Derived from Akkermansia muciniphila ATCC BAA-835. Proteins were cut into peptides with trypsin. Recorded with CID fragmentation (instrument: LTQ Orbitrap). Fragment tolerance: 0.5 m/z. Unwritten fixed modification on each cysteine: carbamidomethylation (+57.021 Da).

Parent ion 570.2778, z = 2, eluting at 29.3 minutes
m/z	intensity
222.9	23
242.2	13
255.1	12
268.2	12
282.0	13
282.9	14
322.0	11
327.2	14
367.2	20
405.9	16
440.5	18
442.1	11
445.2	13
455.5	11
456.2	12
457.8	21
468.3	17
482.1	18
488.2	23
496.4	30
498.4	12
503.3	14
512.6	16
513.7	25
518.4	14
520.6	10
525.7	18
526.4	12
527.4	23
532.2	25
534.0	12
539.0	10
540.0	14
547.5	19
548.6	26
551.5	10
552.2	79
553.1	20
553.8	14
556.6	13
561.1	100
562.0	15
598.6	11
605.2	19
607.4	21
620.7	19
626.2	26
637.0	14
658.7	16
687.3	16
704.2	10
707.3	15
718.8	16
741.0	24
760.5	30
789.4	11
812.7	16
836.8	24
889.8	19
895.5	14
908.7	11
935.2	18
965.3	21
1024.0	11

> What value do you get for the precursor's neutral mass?
In daltons, 1138.541, from (m/z − 1.00728) × 2.

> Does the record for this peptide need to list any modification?
None.

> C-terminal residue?
R = arginine.

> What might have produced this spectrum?
SYEWATNLR - fairly high

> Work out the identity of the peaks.
503.3 y4; 561.1 prec-H2O++; 760.5 y6

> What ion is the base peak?
Peak at m/z 561.1, assigned prec-H2O++: the whole peptide after loss of water.

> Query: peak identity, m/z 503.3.
The ion y4 gives the peak at m/z 503.3; it corresponds to the last 4 residues (TNLR), charge 1+.

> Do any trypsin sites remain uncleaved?
Zero missed sites.

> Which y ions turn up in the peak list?
y4 and y6.